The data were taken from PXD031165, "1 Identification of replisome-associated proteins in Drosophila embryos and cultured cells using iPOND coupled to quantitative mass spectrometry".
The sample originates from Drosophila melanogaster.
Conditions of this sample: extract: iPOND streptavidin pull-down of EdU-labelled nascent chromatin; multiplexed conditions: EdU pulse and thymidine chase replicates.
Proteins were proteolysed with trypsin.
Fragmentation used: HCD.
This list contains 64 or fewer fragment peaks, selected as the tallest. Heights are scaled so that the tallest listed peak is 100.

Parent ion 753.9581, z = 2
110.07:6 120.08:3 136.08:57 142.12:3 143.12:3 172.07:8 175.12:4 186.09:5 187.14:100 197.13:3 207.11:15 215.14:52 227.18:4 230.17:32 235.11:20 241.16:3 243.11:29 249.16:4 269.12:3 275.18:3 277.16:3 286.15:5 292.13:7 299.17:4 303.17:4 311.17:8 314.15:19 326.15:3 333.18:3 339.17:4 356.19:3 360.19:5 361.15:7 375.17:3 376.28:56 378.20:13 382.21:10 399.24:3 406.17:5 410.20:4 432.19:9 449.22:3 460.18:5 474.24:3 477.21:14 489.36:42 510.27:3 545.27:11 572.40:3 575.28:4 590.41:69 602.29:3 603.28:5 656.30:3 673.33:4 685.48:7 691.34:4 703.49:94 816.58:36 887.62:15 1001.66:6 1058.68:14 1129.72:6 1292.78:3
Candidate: TIYAGNAILTLK(tmt), secure
Mods: a TMT 6/10/11-plex tag on K12
Chemical formula: C67[13C]4H120N15[15N]O19
Intensity explained: 85%
Backbone bonds with an ion: 10 of 11
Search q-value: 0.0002
From protein: LD07532p (wal, Q7KLW5)
Location: 156-167
Species: Drosophila melanogaster
Measured neutral mass: 1505.902 Da
Stretches of unproven order: T1-I2
Peak assignments: [(187.14, "a2"), (703.49, "y4"), (590.41, "y3"), (136.08, "Imm-Y"), (376.28, "y1"), (215.14, "b2"), (489.36, "y2"), (816.58, "y5"), (230.17, "whole tag"), (243.11, "internal-AGN"), (235.11, "internal-YA"), (314.15, "internal-AGNA"), (887.62, "y6"), (207.11, "internal-YA-CO"), (1058.68, "y8"), (378.20, "b3"), (172.07, "internal-GN"), (292.13, "internal-YAG"), (685.48, "y4-H2O"), (1001.66, "y7"), (1129.72, "y9"), (603.28, "b6-NH3"), (186.09, "internal-NA"), (406.17, "internal-YAGN"), (360.19, "b3-H2O"), (673.33, "b7-H2O"), (691.34, "b7"), (249.16, "internal-IY-CO"), (299.17, "internal-NAI"), (227.18, "internal-IL"), (277.16, "internal-IY"), (197.13, "b2-H2O"), (1292.78, "y10"), (356.19, "internal-GNAI"), (572.40, "y3-H2O"), (602.29, "b6-H2O")]